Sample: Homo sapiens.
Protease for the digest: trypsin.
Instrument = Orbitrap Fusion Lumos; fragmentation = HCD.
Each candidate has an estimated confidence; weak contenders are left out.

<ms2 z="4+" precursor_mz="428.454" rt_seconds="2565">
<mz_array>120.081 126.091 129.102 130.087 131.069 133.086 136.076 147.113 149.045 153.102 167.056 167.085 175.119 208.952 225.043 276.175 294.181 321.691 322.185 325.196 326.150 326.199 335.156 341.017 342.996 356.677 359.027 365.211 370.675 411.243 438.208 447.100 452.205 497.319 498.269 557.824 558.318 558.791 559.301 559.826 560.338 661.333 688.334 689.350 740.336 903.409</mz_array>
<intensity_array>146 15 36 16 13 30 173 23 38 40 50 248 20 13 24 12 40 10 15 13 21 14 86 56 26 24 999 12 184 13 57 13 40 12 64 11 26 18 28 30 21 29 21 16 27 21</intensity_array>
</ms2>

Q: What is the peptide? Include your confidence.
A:
1. RSSHSNAYFYGFFK (confident, 99%)

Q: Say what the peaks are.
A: immonium F 120.081; y1-H2O+ 129.102; y1-NH3+ 130.087; immonium Y 136.076; y1+ 147.113; y2+ 294.181; b6-H2O++ 326.150; b6++ 335.156; b7++ 370.675; b8++ 452.205; y4+ 498.269; y5+ 661.333; b7+ 740.336; b8+ 903.409

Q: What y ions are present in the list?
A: y1, y2, y4 and y5.